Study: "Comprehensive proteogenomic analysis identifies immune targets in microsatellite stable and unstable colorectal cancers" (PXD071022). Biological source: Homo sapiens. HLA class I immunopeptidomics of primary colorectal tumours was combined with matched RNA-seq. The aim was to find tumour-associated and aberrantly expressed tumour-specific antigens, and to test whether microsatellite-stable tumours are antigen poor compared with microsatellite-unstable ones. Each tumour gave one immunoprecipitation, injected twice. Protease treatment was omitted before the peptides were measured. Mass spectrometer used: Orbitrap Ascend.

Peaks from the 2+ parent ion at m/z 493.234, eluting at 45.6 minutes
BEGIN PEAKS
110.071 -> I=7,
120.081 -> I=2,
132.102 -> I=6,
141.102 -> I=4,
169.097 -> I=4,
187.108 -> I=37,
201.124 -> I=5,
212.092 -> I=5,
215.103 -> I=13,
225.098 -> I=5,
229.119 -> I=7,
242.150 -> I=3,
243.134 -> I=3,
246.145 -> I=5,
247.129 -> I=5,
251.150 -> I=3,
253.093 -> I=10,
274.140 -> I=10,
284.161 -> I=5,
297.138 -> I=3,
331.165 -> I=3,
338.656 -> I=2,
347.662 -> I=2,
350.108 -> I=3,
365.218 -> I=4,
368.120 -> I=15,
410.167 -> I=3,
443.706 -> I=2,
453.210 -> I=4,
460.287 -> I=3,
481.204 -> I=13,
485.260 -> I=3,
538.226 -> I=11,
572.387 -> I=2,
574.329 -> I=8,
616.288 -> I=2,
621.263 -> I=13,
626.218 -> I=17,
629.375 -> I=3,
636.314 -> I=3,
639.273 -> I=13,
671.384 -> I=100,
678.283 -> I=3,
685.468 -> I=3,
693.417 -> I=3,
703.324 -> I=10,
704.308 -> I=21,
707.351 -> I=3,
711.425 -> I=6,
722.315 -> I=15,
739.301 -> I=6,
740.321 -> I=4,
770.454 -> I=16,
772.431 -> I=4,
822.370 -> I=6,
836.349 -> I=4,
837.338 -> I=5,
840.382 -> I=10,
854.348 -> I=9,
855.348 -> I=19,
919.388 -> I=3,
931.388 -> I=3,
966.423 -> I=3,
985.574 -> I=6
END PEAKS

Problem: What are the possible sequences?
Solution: DHDIGTTNL
Confidence in the match: almost certain, 99%

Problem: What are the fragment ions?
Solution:
y1: 132.102
y2: 246.145
b2: 253.093
b3: 368.120
b4: 481.204
b5: 538.226
b6: 639.273
b7: 740.321
y2-NH3: 229.119
b3-H2O: 350.108
b6-H2O: 621.263
b7-H2O: 722.315
b8-H2O: 836.349
b8-NH3: 837.338
a2: 225.098
a4: 453.210
immonium H: 110.071